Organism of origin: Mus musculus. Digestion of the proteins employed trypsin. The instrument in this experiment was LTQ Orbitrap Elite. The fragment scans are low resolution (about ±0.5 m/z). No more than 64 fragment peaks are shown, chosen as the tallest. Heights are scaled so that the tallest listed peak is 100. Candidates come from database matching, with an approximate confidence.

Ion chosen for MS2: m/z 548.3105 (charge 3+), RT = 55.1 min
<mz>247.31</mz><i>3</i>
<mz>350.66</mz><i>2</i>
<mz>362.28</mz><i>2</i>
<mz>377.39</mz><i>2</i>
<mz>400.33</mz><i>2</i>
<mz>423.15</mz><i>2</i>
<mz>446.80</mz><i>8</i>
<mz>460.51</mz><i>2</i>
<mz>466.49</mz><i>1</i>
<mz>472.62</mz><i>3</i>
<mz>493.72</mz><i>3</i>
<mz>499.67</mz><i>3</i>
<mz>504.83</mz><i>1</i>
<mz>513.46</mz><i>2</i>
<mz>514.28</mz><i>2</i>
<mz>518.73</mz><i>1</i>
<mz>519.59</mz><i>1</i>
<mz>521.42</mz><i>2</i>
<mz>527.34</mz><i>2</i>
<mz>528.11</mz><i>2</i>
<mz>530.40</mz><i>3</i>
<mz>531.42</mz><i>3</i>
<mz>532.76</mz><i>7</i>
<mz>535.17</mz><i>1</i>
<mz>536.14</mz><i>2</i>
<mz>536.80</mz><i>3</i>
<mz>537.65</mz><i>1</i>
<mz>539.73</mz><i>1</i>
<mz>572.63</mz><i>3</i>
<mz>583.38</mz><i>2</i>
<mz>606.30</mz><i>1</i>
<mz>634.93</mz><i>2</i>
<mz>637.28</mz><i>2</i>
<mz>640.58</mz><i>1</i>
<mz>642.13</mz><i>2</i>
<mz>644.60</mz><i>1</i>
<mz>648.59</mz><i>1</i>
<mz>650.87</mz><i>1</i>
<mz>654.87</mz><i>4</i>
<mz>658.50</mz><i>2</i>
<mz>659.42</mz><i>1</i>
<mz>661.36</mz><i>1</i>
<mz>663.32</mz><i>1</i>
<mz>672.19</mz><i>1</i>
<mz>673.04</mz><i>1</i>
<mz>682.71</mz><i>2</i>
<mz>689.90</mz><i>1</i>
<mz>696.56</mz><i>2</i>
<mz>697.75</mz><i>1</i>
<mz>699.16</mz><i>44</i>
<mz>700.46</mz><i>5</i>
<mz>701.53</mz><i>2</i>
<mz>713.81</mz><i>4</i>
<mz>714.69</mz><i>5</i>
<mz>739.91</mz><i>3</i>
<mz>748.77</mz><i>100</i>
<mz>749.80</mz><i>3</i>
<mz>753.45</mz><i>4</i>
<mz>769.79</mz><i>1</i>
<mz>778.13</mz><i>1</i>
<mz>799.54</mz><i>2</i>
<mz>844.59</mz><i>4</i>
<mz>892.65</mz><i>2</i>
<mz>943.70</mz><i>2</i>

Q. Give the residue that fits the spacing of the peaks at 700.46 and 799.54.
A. They sit 99.08 apart, and that matches valine (V) (residue mass 99.07).

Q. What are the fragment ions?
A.
mz,ion
247.31,y2+ +VE
530.40,y5+ +PSV
844.59,y7+ +WK
472.62,y8++ +V
714.69,y13++
700.46,b7+
799.54,b8+ +V
699.16,b13++
748.77,b14++ +V
701.53,b7+ isotope

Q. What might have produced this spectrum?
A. KSGVTVQVWKPSVVE, probability 99%

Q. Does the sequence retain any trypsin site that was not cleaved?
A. The missed-cleavage count is 1, with no cut after K1.

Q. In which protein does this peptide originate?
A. Synaptopodin-2 (Synpo2, Q91YE8), residues 1072 to 1086.

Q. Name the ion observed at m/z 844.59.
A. mz=844.59; ion=y7+; description=the last 7 residues (WKPSVVE), charge 1+